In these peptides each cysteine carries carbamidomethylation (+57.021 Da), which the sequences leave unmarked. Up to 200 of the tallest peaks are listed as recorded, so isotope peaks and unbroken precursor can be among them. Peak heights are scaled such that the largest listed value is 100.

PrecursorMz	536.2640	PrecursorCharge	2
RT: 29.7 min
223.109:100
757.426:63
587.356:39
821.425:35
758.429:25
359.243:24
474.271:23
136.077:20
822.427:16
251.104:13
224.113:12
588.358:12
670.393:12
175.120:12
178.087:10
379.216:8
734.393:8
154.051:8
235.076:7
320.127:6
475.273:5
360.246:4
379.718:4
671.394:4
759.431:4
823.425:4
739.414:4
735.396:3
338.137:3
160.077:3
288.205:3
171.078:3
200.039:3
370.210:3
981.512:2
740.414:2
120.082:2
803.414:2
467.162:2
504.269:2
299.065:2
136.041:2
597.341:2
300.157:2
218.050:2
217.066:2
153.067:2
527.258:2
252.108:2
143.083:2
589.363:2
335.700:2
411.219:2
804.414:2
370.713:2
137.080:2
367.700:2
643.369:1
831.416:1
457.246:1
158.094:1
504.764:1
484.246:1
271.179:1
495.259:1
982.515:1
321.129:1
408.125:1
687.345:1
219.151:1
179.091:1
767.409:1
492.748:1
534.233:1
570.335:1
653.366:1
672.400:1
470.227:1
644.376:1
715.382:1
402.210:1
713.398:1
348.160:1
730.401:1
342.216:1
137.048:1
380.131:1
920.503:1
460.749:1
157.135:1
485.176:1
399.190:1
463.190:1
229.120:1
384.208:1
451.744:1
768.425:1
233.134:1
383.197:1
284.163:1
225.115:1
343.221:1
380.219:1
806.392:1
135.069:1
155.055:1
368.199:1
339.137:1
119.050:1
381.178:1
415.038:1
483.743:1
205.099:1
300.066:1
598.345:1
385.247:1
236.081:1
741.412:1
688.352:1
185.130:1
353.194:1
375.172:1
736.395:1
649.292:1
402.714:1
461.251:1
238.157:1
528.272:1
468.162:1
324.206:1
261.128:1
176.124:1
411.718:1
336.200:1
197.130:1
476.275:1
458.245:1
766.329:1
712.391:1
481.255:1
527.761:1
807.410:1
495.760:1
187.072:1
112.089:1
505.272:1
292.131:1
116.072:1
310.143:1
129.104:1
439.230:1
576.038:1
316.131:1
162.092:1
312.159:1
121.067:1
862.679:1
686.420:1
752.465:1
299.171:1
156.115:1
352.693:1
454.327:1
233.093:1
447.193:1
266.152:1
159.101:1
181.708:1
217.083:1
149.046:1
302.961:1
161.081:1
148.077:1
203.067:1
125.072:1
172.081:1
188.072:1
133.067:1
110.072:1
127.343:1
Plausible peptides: {"SYSM[Oxidation]LDAIR": "near certain"}
Intensity explained: 84%
Protein: Guanine deaminase (GDA, Q9Y2T3)
Taxon: Homo sapiens
Fragment annotation: 112.089 -> Imm-R-NH3, 136.077 -> Imm-Y, 137.080 -> Imm-Y iso1, 157.135 -> internal-AI-CO, 158.094 -> y1-NH3, 175.120 -> y1, 176.124 -> y1 iso1, 185.130 -> internal-AI, 187.072 -> internal-DA, 217.066 -> internal-SM[Oxidation]-H2O, 223.109 -> a2, 224.113 -> a2 iso1, 225.115 -> a2 iso2, 229.120 -> internal-LD, 233.093 -> b2-H2O, 233.134 -> internal-M[Oxidation]L-CO, 235.076 -> internal-SM[Oxidation], 236.081 -> internal-SM[Oxidation] iso1, 251.104 -> b2, 252.108 -> b2 iso1, 261.128 -> internal-M[Oxidation]L, 271.179 -> y2-NH3, 288.205 -> y2, 300.157 -> internal-LDA, 310.143 -> a3, 320.127 -> b3-H2O, 321.129 -> b3-H2O iso1, 335.700 -> y6-CH4SO(2+), 336.200 -> y6-CH4SO(2+) iso1, 338.137 -> b3, 339.137 -> b3 iso1, 342.216 -> y3-NH3, 343.221 -> y3-NH3 iso1, 348.160 -> internal-SM[Oxidation]L, 359.243 -> y3, 360.246 -> y3 iso1, 367.700 -> y6(2+), 368.199 -> y6(2+) iso1, 379.216 -> y7-CH4SO(2+), 379.718 -> y7-CH4SO(2+) iso1, 380.219 -> y7-CH4SO(2+) iso2, 402.210 -> y7-H2O(2+), 402.714 -> y7-H2O(2+) iso1, 411.219 -> y7(2+), 411.718 -> y7(2+) iso1, 447.193 -> internal-M[Oxidation]LDA, 457.246 -> y4-NH3, 458.245 -> y4-NH3 iso1, 460.749 -> y8-CH4SO(2+), 461.251 -> y8-CH4SO(2+) iso1, 463.190 -> internal-SM[Oxidation]LD, 467.162 -> b4-H2O, 468.162 -> b4-H2O iso1, 474.271 -> y4, 475.273 -> y4 iso1, 476.275 -> y4 iso2, 483.743 -> y8-H2O(2+), 485.176 -> b4, 492.748 -> y8(2+), 504.269 -> precursor-CH4SO(2+), 527.258 -> precursor-H2O(2+), 527.761 -> precursor-H2O(2+) iso1, 587.356 -> y5, 588.358 -> y5 iso1, 589.363 -> y5 iso2, 649.292 -> b6-CH4SO, 670.393 -> y6-CH4SO, 671.394 -> y6-CH4SO iso1, 672.400 -> y6-CH4SO iso2, 734.393 -> y6, 735.396 -> y6 iso1, 736.395 -> y6 iso2, 757.426 -> y7-CH4SO, 758.429 -> y7-CH4SO iso1, 759.431 -> y7-CH4SO iso2, 803.414 -> y7-H2O, 804.414 -> y7-H2O iso1, 821.425 -> y7, 822.427 -> y7 iso1, 823.425 -> y7 iso2

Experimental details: Sample: Homo sapiens. Which fragmentation method? HCD.